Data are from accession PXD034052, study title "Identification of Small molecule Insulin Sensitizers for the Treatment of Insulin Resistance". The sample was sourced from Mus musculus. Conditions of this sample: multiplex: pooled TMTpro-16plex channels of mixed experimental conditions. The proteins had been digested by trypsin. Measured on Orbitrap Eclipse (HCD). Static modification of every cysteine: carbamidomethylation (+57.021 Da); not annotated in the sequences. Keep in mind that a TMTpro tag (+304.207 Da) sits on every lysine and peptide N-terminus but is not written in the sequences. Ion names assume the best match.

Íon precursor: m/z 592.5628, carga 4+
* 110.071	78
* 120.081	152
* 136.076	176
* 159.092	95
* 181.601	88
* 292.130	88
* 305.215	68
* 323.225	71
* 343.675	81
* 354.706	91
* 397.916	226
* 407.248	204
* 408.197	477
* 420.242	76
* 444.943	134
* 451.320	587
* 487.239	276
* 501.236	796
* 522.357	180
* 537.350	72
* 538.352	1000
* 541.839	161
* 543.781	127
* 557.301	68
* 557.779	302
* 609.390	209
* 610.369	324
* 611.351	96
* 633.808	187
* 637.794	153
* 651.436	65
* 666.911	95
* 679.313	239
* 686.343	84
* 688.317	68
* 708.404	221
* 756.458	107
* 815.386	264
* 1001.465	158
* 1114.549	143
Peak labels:
m/z 451.320: y1 +K
m/z 538.352: y2 +S
m/z 651.436: y3 +I
m/z 420.242: b1 +D
m/z 557.301: b2 +H
m/z 686.343: b3 +E
m/z 343.675: b3(2+)
m/z 815.386: b4 +E
m/z 408.197: b4(2+)
m/z 1001.465: b5 +W
m/z 501.236: b5(2+)
m/z 1114.549: b6 +I
m/z 557.779: b6(2+)
m/z 637.794: b7(2+) +C
m/z 688.317: b8(2+) +T
m/z 679.313: b8-18(2+)
m/z 110.071: H immonium
m/z 159.092: W immonium
m/z 305.215: cleaved tag
Likeliest peptide: DHEEWICTINNISK (confident)
Modifications: only the fixed ones | Molecular formula: C91[13C]14H165N23[15N]4O32S | Theoretical neutral mass: 2366.2186 Da | Mass error: +1.5 ppm | Backbone bonds with an ion: 11 of 13 | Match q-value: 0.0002 | Protein's organism: Mus musculus | Order not shown by the fragments: I9-N11